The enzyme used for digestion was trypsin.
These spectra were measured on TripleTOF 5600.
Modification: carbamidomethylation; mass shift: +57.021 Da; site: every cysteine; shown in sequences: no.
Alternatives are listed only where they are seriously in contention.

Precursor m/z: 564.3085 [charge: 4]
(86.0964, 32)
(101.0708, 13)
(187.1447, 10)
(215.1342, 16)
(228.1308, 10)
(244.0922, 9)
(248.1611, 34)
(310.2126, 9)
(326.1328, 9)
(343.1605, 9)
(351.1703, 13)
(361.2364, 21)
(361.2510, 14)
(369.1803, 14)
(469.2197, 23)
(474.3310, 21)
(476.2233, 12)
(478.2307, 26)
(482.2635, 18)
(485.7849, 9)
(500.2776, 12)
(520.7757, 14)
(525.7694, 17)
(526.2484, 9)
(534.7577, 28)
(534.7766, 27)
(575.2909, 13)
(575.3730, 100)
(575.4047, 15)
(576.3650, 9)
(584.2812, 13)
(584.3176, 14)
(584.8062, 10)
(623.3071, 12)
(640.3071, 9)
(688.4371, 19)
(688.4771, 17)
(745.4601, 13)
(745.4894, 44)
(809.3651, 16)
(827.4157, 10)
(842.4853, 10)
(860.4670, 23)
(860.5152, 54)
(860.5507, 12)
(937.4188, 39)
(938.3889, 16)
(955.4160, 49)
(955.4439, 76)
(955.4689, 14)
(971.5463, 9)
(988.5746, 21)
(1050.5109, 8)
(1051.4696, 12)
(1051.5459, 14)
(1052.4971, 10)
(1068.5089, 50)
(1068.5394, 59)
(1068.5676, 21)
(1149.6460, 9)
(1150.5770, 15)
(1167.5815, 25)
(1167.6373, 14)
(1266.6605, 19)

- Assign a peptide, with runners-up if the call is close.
  QLNHFWEIVVQDGITLITK
Confidence: confident

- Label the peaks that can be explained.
  248.1611 (y2 +TK), 361.2510 (y3 +I), 474.3310 (y4 +L), 575.3730 (y5 +T), 688.4771 (y6 +I), 745.4894 (y7 +G), 860.5152 (y8 +D), 988.5746 (y9 +Q), 955.4439 (b7), 478.2307 (b7^2+), 1068.5394 (b8 +I), 534.7577 (b8^2+), 1167.5815 (b9 +V), 1266.6605 (b10 +V), 842.4853 (y8-18), 971.5463 (y9-17), 485.7849 (y9-18^2+), 476.2233 (b4-17), 623.3071 (b5-17), 809.3651 (b6-17), 937.4188 (b7-18), 469.2197 (b7-18^2+), 1050.5109 (b8-18), 525.7694 (b8-18^2+), 526.2484 (b8-17^2+), 1150.5770 (b9-17), 575.2909 (b9-18^2+), 101.0708 (a1), 244.0922 (int(QD)), 343.1605 (int(VQD)), 86.0964 (immonium L/I)

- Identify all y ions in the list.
  y2, y3, y4, y5, y6, y7, y8 and y9.

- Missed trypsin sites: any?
  None present.

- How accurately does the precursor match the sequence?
  Taking 564.3112 as the calculated m/z, the error equals -4.8 ppm.